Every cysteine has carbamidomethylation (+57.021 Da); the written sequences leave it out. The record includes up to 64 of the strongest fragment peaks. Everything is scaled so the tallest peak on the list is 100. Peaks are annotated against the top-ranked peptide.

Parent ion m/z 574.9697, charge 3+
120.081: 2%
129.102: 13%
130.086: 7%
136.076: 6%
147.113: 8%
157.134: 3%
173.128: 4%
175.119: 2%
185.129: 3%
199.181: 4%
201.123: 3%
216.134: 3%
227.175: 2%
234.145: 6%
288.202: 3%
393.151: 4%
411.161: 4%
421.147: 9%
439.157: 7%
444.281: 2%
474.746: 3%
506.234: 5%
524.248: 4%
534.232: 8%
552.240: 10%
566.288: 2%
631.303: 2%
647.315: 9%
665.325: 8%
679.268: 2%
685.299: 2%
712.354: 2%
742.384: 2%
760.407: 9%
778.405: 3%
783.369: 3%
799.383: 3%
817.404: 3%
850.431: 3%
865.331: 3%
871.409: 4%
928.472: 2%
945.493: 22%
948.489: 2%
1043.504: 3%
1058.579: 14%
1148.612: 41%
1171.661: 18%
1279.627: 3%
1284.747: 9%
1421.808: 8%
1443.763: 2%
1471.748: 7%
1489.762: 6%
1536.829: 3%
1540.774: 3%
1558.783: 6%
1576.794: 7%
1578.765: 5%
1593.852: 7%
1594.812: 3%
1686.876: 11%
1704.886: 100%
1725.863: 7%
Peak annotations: 147.11 -> y1+ | 234.15 -> y2+ | 444.28 -> y4+ | 760.41 -> y6+ | 945.49 -> y8+ | 1058.58 -> y9+ | 1171.66 -> y10+ | 1284.75 -> y11+ | 1421.81 -> y12+ | 1536.83 -> y13+ | 1593.85 -> y14+ | 439.16 -> b4+ | 552.24 -> b5+ | 665.33 -> b6+ | 778.41 -> b7+ | 1279.63 -> b11+ | 1489.76 -> b13+ | 1576.79 -> b14+ | 129.10 -> y1-H2O+ | 130.09 -> y1-NH3+ | 216.13 -> y2-H2O+ | 928.47 -> y8-NH3+ | 421.15 -> b4-H2O+ | 534.23 -> b5-H2O+ | 647.32 -> b6-H2O+ | 631.30 -> b11-H2O++ | 1471.75 -> b13-H2O+ | 1558.78 -> b14-H2O+ | 411.16 -> a4+ | 524.25 -> a5+ | 173.13 -> int. LS-CO | 199.18 -> int. II-CO | 201.12 -> int. LS | 227.18 -> int. II
Proposed peptide: EGDHIIIGQCRPLSK (90%); or EGDHLIIGQCRPLSK (10%)
PTMs: only the fixed ones
Explained intensity: 50%
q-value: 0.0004
Neutral mass: 1721.887 Da

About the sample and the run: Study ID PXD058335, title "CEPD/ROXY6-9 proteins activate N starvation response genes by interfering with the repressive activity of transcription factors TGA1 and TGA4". Sample organism: Arabidopsis thaliana. Recorded for this sample: strain: Col-0; material: root; treatment: biotin 150 µM, 1 h; extract: streptavidin pull-down of biotinylated proteins. Digestion protease: trypsin. Spectra were acquired on Q Exactive HF. These are deconvoluted peaks, so an ion of higher charge, the precursor included, can appear at its 1+ m/z.